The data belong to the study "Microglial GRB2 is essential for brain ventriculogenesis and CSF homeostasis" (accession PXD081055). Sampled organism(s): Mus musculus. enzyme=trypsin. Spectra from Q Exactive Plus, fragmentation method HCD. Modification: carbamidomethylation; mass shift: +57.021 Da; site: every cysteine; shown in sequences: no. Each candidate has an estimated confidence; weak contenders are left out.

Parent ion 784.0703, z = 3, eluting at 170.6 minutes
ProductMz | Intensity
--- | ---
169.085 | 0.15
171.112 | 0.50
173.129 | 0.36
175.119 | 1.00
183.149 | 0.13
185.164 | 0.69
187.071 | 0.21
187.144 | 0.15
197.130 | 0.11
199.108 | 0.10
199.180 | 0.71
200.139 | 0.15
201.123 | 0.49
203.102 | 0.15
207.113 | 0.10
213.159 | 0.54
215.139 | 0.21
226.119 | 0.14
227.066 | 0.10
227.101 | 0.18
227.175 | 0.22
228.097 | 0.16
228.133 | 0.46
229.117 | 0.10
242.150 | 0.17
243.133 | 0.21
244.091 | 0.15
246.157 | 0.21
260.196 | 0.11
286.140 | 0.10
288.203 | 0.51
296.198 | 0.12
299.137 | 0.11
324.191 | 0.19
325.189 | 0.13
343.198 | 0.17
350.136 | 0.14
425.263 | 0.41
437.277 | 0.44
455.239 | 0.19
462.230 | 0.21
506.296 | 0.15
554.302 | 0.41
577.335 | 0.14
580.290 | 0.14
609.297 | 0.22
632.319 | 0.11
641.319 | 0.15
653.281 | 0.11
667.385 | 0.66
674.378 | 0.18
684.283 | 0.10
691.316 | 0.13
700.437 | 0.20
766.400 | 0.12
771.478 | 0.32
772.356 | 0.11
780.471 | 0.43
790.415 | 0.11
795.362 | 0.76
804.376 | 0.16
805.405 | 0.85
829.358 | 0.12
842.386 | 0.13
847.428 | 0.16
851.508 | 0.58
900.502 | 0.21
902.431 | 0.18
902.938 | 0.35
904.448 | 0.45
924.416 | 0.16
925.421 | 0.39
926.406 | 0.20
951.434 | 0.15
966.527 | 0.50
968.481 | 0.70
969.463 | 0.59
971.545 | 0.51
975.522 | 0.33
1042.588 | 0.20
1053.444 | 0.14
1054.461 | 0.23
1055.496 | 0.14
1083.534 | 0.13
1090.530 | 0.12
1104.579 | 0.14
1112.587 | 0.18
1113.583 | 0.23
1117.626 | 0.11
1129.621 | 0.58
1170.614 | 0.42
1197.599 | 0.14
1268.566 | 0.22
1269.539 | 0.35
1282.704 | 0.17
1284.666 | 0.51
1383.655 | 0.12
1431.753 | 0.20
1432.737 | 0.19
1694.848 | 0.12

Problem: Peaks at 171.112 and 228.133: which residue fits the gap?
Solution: The match is glycine (G): gap 57.021, residue mass 57.021.

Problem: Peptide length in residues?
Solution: 21 residues in total.

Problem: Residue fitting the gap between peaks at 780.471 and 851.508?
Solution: They sit 71.037 apart, and that matches alanine (A) (residue mass 71.037).

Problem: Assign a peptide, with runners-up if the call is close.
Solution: AVGSTLQDFFNGFDALLEHIR
Certainty: 0.90

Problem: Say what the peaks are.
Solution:
y1: 175.12
y5: 667.39
y7: 851.51
y2: 288.20
y11: 1284.67
y8: 966.53
b2: 171.11
b3: 228.13
y6: 780.47
y10: 1170.61
y4: 554.30
y3: 425.26
y15-NH3++: 902.94
y9: 1113.58
y12: 1431.75
b9-NH3: 902.43
internal TLQ: 343.20
y14++: 847.43
a3: 200.14
y5-H2O++: 325.19
y19++: 1090.53
Likely co-fragmented peptide: AFVHWYVGEGM(+15.99)EEGEFSEAR (3+), giving y2 246.16, b4 455.24, y4 462.23, y5 609.30, b5 641.32, y7 795.36, b6 804.38, y9 1053.44